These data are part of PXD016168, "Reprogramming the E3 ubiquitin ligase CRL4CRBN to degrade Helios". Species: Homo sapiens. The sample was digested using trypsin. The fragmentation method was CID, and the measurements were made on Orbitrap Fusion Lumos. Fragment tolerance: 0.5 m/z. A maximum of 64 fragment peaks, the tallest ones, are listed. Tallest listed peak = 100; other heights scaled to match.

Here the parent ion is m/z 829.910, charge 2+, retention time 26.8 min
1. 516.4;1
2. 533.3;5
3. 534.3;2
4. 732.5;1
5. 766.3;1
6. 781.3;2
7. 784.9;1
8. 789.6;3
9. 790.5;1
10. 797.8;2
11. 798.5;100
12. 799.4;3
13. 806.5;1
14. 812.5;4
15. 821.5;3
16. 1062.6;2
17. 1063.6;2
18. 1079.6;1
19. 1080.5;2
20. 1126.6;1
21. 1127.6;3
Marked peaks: b3 (533.3); b8 (1079.6); b3 iso1 (534.3)
Sequences that fit:
1) [+229.1629]-TSDC[+57.0215]IGSEGM[+15.9949]K[+229.1629]	90%
Mods: a TMT 6/10/11-plex tag on the N-terminus, carbamidomethylation on C4, oxidation on M10 and a TMT 6/10/11-plex tag on K11; Theoretical neutral mass: 1657.8057 Da; Share of listed intensity explained: 6%; Bond coverage: 2 of 10; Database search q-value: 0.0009; Protein's organism: Homo sapiens; Measured neutral mass: 1657.805 Da